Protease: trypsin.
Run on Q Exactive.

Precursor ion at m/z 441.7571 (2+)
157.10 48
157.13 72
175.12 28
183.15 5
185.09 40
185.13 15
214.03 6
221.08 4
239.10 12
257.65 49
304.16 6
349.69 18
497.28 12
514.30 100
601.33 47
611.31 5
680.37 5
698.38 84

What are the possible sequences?
ALPSPIER [99%]

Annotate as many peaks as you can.
ion	m/z
int. PS-CO	157.10
a2	157.13
y1	175.12
int. PS	185.09
b2	185.13
y4^2	257.65
y2	304.16
y6^2	349.69
y4-NH3	497.28
y4	514.30
y5	601.33
y6-H2O	680.37
y6	698.38

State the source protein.
Ig-like domain-containing protein (A0A8C0M9A5), residues 410 to 417 (shared; other genes: 16).

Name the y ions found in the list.
y1, y2, y4, y5 and y6.